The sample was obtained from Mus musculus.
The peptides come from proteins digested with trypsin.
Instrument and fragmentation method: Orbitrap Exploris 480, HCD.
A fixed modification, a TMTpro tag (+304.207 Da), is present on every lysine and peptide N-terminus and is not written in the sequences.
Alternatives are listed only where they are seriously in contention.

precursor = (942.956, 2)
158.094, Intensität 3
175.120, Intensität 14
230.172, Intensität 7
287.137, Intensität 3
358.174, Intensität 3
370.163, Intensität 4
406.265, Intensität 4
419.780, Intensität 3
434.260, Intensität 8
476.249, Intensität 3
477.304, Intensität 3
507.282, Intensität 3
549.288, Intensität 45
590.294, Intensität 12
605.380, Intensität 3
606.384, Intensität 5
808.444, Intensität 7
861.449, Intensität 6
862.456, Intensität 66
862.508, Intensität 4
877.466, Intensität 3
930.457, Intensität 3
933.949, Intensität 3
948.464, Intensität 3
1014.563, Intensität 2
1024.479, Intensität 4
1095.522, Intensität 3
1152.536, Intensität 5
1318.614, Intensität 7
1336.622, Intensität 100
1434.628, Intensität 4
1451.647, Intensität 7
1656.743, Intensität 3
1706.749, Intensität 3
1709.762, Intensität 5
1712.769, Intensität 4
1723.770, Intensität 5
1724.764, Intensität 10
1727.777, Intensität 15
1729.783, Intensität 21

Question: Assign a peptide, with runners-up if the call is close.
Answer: EDPSGASFAENTAER
Conf.: 99%

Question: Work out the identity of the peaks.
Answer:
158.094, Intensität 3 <y1-NH3>
175.120, Intensität 14 <y1>
230.172, Intensität 7 <none>
287.137, Intensität 3 <y2-NH3>
358.174, Intensität 3 <y3-NH3>
370.163, Intensität 4 <none>
406.265, Intensität 4 <a1>
419.780, Intensität 3 <none>
434.260, Intensität 8 <b1>
476.249, Intensität 3 <y4>
477.304, Intensität 3 <none>
507.282, Intensität 3 <none>
549.288, Intensität 45 <b2>
590.294, Intensität 12 <y5>
605.380, Intensität 3 <none>
606.384, Intensität 5 <none>
808.444, Intensität 7 <none>
861.449, Intensität 6 <none>
862.456, Intensität 66 <none>
862.508, Intensität 4 <none>
877.466, Intensität 3 <none>
930.457, Intensität 3 <b7-H2O>
933.949, Intensität 3 <p-H2O 2+>
948.464, Intensität 3 <b7>
1014.563, Intensität 2 <none>
1024.479, Intensität 4 <y9>
1095.522, Intensität 3 <none>
1152.536, Intensität 5 <y11>
1318.614, Intensität 7 <y13-H2O>
1336.622, Intensität 100 <y13>
1434.628, Intensität 4 <y14-NH3>
1451.647, Intensität 7 <y14>
1656.743, Intensität 3 <none>
1706.749, Intensität 3 <none>
1709.762, Intensität 5 <none>
1712.769, Intensität 4 <none>
1723.770, Intensität 5 <none>
1724.764, Intensität 10 <none>
1727.777, Intensität 15 <none>
1729.783, Intensität 21 <none>

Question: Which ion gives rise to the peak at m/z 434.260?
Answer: m/z 434.260 represents b1, namely the first residue (E), charge 1+.

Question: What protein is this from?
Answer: Histone-lysine N-methyltransferase SETD1A (Setd1a, E9PYH6), residues 390 to 404.

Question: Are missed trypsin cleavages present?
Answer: No, none.

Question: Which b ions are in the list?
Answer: b1, b2 and b7.